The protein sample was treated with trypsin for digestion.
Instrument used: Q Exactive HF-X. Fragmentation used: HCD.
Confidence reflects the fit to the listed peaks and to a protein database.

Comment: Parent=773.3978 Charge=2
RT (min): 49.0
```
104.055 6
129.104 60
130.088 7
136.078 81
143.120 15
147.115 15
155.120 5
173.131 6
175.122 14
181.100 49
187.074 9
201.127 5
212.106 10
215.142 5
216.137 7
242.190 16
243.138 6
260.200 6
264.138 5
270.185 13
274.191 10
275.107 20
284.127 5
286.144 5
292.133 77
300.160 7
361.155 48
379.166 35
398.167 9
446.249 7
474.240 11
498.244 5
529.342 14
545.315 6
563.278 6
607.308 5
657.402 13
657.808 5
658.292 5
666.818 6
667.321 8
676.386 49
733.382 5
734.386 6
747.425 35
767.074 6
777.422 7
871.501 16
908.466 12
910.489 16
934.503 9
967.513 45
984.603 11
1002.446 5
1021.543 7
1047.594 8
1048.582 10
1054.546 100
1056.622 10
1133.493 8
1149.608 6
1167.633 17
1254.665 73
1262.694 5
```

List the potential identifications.
YQSISGYAPSFAVR, 99%

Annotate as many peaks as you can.
1054.55 y10
136.08 immonium Y
292.13 b2
1254.67 y12
676.39 y6
361.16 b3-H2O
967.51 y9
379.17 b3
747.43 y7
275.11 b2-NH3
1167.63 y11
910.49 y8
175.12 y1
474.24 b4-H2O
274.19 y2
173.13 internal-SI-CO
264.14 a2
201.13 internal-SI